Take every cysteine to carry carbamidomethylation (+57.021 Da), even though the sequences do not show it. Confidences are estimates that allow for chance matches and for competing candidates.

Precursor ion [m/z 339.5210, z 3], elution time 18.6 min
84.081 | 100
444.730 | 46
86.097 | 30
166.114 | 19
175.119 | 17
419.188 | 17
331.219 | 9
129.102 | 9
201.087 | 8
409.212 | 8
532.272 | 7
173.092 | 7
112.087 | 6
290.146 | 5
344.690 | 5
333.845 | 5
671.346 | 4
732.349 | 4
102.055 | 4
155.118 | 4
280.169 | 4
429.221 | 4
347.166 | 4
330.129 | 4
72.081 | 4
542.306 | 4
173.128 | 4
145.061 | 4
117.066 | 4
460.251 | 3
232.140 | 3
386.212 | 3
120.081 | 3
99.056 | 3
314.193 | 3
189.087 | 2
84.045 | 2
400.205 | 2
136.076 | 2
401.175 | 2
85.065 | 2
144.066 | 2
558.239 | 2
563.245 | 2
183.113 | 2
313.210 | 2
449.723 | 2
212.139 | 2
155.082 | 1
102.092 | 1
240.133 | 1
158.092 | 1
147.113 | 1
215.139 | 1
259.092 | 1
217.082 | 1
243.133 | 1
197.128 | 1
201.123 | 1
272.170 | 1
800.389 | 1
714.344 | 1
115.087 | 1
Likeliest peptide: KAEELDRR
ID confidence: 99%
Modified residues: none
Molecular formula: C41H73N15O15
Mass error: +0.1 ppm
Bond coverage: 6 of 7
Precursor neutral mass: 1015.541 Da
Order not shown by the fragments: L5-D6
Interpreted peaks:
m/z 84.045: Imm-E-18
m/z 84.081: Imm-K-17
m/z 86.097: Imm-L/I
m/z 102.055: Imm-E
m/z 112.087: Imm-R-17
m/z 158.092: y1-17
m/z 166.114: y2^2
m/z 173.092: int AE-28
m/z 175.119: y1
m/z 183.113: b2-17
m/z 201.087: int AE
m/z 215.139: int EL-28
m/z 243.133: int EL
m/z 259.092: int EE
m/z 280.169: y4^2
m/z 313.210: y2-18
m/z 314.193: y2-17
m/z 330.129: int AEE
m/z 331.219: y2
m/z 333.845: p-17^3
m/z 344.690: y5^2
m/z 400.205: y6-18^2
m/z 409.212: y6^2
m/z 429.221: y3-17
m/z 444.730: y7^2
m/z 542.306: y4-17
m/z 671.346: y5-17
m/z 800.389: y6-17

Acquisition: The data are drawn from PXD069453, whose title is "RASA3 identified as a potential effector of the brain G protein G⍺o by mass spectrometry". The sample analysed here came from Mus musculus. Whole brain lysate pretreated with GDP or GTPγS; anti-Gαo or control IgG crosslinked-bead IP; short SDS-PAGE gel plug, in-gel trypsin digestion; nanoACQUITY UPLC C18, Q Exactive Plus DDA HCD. Sample conditions: material: whole brain lysate immunoprecipitate; treatment: anti-Gαo IP, GTPγS; dose: 100 µM nucleotide; extract: gel plug in-gel tryptic digest. Digestion: trypsin. Tandem mass spectra were obtained on Q Exactive Plus.